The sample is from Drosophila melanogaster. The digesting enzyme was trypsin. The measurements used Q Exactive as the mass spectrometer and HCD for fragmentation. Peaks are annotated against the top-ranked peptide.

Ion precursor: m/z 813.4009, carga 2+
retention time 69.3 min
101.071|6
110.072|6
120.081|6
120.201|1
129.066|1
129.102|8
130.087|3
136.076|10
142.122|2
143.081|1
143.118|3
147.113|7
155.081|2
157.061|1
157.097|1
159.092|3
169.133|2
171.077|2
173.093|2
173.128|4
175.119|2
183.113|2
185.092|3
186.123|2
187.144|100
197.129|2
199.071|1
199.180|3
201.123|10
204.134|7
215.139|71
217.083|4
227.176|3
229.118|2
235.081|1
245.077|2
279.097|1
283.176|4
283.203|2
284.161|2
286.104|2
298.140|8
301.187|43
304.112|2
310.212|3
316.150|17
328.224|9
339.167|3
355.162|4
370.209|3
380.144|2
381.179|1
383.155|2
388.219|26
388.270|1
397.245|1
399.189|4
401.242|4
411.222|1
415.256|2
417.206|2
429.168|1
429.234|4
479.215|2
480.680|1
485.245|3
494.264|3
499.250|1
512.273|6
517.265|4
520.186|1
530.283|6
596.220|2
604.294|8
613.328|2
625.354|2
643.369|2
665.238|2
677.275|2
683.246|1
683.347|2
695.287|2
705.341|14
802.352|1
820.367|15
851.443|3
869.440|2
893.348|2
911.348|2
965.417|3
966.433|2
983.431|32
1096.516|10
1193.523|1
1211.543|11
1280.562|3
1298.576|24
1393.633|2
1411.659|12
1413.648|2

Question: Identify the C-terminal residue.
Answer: That is lysine (K).

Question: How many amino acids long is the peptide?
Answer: 15 residues in total.

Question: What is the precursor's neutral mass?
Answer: The value is 1624.787 Da, the product of (m/z − 1.00728) and 2.

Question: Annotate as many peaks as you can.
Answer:
* 147.113 = y1
* 204.134 = y2
* 301.187 = y3
* 388.219 = y4
* 517.265 = y5
* 604.294 = y6
* 705.341 = y7
* 820.367 = y8
* 983.431 = y9
* 1096.516 = y10
* 1211.543 = y11
* 1298.576 = y12
* 1411.659 = y13
* 215.139 = b2
* 328.224 = b3
* 415.256 = b4
* 530.283 = b5
* 643.369 = b6
* 129.102 = y1-H2O
* 130.087 = y1-NH3
* 186.123 = y2-H2O
* 283.176 = y3-H2O
* 284.161 = y3-NH3
* 370.209 = y4-H2O
* 499.250 = y5-H2O
* 802.352 = y8-H2O
* 965.417 = y9-H2O
* 1193.523 = y11-H2O
* 1280.562 = y12-H2O
* 197.129 = b2-H2O
* 310.212 = b3-H2O
* 397.245 = b4-H2O
* 512.273 = b5-H2O
* 625.354 = b6-H2O
* 187.144 = a2
* 155.081 = int. PG
* 157.097 = int. SP-CO
* 173.128 = int. LS-CO
* 183.113 = int. LS-H2O
* 185.092 = int. SP
* 199.071 = int. DT-H2O
* 199.180 = int. LL-CO
* 201.123 = int. LS
* 217.083 = int. DT
* 227.176 = int. LL
* 229.118 = int. DI
* 279.097 = int. YD
* 286.104 = int. DTS-H2O
* 298.140 = int. LSD-H2O
* 304.112 = int. DTS
* 316.150 = int. LSD
* 380.144 = int. YDT
* 429.234 = int. LLSD
* 479.215 = int. SDIY
* 136.076 = Y immonium

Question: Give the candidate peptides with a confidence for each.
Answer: TLLSDIYDTSESPGK - 99%

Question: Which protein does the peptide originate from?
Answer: ATP-dependent RNA helicase p62 (Rm62, P19109), residues 518 to 532; number of other genes with the same peptide: 1.

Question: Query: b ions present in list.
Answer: b2, b3, b4, b5 and b6.

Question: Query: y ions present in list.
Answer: y1, y2, y3, y4, y5, y6, y7, y8, y9, y10, y11, y12 and y13.